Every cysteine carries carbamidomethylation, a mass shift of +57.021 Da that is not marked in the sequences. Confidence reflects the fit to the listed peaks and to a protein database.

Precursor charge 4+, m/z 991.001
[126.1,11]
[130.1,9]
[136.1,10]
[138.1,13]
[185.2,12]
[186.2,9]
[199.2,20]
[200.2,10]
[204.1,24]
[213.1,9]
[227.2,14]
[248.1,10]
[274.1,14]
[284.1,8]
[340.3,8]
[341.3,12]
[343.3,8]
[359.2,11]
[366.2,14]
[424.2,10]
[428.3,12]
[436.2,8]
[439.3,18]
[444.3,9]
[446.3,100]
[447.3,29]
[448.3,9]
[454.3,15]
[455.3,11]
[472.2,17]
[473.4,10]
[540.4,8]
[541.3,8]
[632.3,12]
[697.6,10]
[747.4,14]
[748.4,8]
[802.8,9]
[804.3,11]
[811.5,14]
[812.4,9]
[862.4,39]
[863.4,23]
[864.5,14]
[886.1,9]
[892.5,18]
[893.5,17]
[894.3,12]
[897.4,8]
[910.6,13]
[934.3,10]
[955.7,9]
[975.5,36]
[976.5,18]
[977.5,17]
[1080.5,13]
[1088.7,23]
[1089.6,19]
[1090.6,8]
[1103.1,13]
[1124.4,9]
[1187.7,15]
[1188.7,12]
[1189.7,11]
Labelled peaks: none
Shortlist: no confident match
Observed mass: 3959.975 Da

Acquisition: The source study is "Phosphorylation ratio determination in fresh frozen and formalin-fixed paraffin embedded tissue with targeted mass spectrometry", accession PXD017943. The sample was obtained from Homo sapiens. Experimental condition: material: fresh frozen brain tissue; clinical group: normal brain. Note that the instrument was Orbitrap Fusion Lumos. Fragments were measured at unit resolution, so match them within 0.5 m/z.